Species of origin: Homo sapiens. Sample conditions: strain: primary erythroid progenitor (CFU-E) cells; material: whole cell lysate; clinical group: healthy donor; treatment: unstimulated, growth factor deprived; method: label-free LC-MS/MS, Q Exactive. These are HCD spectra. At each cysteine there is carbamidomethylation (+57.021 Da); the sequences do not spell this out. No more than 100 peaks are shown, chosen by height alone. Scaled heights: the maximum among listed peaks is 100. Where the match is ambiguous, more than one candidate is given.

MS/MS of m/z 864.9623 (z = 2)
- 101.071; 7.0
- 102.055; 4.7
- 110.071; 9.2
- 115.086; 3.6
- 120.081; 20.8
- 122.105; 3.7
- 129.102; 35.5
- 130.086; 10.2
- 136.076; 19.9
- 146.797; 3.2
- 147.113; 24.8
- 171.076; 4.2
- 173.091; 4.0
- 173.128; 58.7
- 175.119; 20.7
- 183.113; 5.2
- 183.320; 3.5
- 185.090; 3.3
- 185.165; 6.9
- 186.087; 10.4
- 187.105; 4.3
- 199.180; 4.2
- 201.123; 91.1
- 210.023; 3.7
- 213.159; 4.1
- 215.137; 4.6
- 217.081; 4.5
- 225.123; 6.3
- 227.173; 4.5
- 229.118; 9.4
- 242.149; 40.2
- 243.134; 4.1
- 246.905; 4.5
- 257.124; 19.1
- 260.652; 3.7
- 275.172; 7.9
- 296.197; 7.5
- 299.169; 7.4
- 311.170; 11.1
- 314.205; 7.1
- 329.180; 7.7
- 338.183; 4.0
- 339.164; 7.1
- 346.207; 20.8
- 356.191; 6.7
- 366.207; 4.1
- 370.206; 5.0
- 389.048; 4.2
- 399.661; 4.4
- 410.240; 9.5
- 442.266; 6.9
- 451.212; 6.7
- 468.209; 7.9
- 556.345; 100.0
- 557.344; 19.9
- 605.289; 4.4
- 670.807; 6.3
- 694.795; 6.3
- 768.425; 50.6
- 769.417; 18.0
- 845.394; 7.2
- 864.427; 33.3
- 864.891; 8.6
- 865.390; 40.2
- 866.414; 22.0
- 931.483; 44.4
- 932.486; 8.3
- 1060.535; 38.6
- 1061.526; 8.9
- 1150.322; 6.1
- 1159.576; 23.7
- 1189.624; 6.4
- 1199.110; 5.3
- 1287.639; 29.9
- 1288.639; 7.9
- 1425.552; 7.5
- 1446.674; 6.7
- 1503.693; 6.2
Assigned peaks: 101.071: imm. Q, 102.055: imm. E, 129.102: y_1-H2O, 130.086: y_1-NH3, 136.076: imm. Y, 147.113: y_1, 173.128: a_2, 183.113: b_2-H2O, 185.165: int(VI-CO), 186.087: int(QG), 201.123: b_2, 213.159: int(VI), 229.118: int(VE), 242.149: int(IQ), 257.124: int(QGA), 275.172: y_2, 296.197: b_3-H2O, 299.169: int(IQG), 314.205: b_3, 329.180: y_3-NH3, 346.207: y_3, 356.191: int(QGAV), 370.206: int(IQGA), 410.240: int(PIAQ), 442.266: b_4, 556.345: y_5, 557.344: y_5 iso1, 768.425: y_7, 931.483: y_8, 932.486: y_8 iso1, 1060.535: y_9, 1287.639: y_12, 1288.639: y_12 iso1
Possible peptides:
1. TVIQGAVEYPDPIAQK [0.99]
Chemical formula: C78H125N19O25
Precursor mass error: +0.4 ppm
Matched intensity: 65%
Backbone bonds with an ion: 10 of 15
Source protein: Exportin-T (XPOT, O43592)
Precursor neutral mass: 1727.910 Da
Residues whose order the peaks leave open: T1-V2, G5-V7, P10-D11, P12-I13